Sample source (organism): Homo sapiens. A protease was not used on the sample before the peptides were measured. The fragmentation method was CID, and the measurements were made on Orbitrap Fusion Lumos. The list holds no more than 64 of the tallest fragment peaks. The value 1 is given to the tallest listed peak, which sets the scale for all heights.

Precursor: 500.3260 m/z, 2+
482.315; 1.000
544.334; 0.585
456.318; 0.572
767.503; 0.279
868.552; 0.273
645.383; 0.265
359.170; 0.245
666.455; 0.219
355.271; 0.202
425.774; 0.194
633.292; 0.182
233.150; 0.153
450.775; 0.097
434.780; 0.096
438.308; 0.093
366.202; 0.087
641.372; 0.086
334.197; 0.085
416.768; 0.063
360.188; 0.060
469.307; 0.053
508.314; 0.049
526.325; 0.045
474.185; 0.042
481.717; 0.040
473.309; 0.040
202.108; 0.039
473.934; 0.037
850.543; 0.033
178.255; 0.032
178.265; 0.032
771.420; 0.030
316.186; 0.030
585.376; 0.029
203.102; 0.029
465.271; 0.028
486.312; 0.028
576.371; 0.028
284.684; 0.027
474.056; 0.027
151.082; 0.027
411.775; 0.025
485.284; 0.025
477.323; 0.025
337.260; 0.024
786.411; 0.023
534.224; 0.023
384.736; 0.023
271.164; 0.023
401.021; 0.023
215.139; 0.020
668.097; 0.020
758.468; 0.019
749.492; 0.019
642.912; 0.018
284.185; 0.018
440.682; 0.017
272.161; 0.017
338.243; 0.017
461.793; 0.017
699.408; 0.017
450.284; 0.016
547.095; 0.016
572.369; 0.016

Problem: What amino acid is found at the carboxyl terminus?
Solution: Leucine or isoleucine (L/I)

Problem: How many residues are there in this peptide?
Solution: Number of residues: 9.

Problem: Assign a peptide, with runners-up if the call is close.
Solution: KLLTPITTL
Conf.: almost certain, 99%
Other candidates: none in contention

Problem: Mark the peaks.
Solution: 203.102 is int(TT) | 215.139 is y2-H2O | 233.150 is y2 | 316.186 is y3-H2O | 334.197 is y3 | 337.260 is b3-H2O | 338.243 is b3-NH3 | 355.271 is b3 | 425.774 is b8-H2O^2+ | 434.780 is b8^2+ | 438.308 is b4-H2O | 456.318 is b4 | 526.325 is y5-H2O | 544.334 is y5 | 645.383 is y6 | 666.455 is b6 | 749.492 is b7-H2O | 758.468 is y7 | 767.503 is b7 | 850.543 is b8-H2O | 868.552 is b8

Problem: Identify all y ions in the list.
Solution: y2, y3, y5, y6 and y7.

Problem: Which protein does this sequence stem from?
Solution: Collagen alpha-3(VI) chain (COL6A3, P12111), residues 1403 to 1411.